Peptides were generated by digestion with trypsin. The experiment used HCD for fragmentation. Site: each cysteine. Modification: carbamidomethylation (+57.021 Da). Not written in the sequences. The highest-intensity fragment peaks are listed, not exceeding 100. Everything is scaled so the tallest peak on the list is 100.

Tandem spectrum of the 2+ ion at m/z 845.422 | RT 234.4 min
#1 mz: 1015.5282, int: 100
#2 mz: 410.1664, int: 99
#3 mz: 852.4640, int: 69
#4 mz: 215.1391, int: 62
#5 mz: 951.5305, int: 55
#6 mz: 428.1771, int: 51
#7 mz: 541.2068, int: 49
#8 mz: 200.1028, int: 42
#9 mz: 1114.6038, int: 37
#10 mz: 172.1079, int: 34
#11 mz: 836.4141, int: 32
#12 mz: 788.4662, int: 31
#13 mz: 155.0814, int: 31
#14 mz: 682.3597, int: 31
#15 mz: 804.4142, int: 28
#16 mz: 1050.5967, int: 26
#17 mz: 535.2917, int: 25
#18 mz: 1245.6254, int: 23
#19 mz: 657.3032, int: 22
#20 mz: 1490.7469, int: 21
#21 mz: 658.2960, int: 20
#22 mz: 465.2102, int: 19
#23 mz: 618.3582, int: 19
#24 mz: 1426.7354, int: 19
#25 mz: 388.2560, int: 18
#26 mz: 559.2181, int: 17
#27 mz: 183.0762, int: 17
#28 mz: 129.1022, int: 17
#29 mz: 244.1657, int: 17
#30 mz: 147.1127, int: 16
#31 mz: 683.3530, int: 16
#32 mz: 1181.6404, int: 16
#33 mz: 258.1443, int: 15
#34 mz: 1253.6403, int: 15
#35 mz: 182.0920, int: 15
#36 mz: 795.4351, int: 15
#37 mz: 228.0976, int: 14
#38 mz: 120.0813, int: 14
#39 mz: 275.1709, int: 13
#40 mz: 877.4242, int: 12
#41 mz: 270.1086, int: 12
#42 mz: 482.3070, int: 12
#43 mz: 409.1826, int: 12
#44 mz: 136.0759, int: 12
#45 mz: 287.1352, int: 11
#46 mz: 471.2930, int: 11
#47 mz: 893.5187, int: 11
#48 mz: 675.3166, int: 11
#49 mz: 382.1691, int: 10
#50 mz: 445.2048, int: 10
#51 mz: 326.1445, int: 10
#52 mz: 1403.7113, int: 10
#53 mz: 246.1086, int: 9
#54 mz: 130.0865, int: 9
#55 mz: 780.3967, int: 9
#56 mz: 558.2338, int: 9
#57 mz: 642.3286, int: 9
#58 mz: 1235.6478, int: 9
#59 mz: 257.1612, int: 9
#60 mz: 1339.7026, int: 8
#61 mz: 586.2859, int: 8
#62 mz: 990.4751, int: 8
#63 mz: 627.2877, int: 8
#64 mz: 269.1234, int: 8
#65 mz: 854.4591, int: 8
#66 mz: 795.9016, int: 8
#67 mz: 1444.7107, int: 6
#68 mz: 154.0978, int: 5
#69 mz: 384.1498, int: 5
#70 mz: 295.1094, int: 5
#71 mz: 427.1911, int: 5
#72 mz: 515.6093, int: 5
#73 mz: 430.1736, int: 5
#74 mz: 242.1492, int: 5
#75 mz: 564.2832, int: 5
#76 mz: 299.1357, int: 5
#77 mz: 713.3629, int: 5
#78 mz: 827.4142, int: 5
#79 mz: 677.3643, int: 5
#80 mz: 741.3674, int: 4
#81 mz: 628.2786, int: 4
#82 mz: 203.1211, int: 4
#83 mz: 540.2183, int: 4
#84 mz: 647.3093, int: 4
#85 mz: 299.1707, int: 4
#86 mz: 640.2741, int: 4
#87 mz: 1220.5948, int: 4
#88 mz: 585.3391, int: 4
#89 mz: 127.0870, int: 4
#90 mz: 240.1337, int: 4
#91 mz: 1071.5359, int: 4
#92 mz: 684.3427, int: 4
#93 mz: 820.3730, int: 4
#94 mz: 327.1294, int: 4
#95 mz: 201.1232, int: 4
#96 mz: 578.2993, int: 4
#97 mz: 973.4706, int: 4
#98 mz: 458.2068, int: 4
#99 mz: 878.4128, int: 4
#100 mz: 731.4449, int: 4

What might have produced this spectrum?
QASGTMVYGLFM[+15.9949]LQK
Assignment confidence: very high, 99%

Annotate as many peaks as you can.
1015.53: y8
852.46: y7
951.53: y8-CH4SO
428.18: b5-NH3
200.10: b2
1114.60: y9
172.11: a2
836.41: precursor-H2O++
788.47: y7-CH4SO
682.36: y5
1050.60: y9-CH4SO
535.29: y4
657.30: b7-H2O
1490.75: y13
618.36: y5-CH4SO
1426.74: y13-CH4SO
388.26: y3
559.22: b6-NH3
183.08: b2-NH3
129.10: y1-H2O
147.11: y1
1181.64: y10-CH4SO
258.14: y2-NH3
182.09: b2-H2O
228.10: int(SGT-H2O)
120.08: immonium F
275.17: y2
270.11: b3-NH3
136.08: immonium Y
287.14: b3
471.29: y4-CH4SO
675.32: b7
445.20: b5
326.14: b4-H2O
1403.71: y12
246.11: int(SGT)
130.09: y1-NH3
558.23: b6-H2O
257.16: y2-H2O
1339.70: y12-CH4SO
990.48: b10-H2O
269.12: b3-H2O
295.11: int(FM[+15.9949])
427.19: b5-H2O
242.15: int(LQ)
820.37: b8-H2O
327.13: b4-NH3
731.44: y6-CH4SO

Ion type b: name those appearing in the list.
b2, b3, b5 and b7.

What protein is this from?
Myeloid cell nuclear differentiation antigen (MNDA, P41218), residues 315 to 329.